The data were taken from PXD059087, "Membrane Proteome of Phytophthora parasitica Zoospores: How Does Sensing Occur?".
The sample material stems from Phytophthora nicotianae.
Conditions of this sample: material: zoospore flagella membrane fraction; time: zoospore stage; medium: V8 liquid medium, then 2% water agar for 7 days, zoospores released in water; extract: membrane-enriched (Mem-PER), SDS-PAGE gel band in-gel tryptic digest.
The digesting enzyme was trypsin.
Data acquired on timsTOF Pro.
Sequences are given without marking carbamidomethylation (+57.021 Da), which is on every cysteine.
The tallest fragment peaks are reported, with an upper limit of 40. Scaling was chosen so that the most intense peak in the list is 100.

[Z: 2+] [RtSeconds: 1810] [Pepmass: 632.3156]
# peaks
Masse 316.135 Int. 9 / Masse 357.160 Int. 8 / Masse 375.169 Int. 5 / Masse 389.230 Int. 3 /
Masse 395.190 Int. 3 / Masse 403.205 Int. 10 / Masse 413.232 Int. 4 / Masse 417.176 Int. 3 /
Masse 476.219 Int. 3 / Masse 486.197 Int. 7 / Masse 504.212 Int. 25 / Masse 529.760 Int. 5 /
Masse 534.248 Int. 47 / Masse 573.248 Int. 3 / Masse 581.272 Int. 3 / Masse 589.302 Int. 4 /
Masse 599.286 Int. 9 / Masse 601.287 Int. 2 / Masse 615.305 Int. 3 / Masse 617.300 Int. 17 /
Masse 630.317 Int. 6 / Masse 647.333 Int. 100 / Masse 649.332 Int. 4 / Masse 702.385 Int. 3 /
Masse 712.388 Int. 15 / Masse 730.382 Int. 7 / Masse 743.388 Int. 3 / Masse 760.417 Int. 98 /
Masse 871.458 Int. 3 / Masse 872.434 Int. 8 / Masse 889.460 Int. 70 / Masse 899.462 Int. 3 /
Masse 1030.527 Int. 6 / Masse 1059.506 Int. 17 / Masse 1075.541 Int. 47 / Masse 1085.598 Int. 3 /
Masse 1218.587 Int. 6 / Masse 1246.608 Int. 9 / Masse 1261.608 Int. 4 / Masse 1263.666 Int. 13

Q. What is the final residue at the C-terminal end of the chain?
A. Arginine (R)

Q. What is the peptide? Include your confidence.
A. {"STWEILMNNR": "99%"}

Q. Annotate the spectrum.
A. 403.205 (y3), 534.248 (y4), 647.333 (y5), 760.417 (y6), 889.460 (y7), 1075.541 (y8), 375.169 (b3), 504.212 (b4), 617.300 (b5), 730.382 (b6), 743.388 (y6-NH3), 871.458 (y7-H2O), 872.434 (y7-NH3), 529.760 (y8-NH3^2+), 357.160 (b3-H2O), 486.197 (b4-H2O), 599.286 (b5-H2O), 476.219 (a4), 589.302 (a5), 702.385 (a6), 417.176 (TWE internal)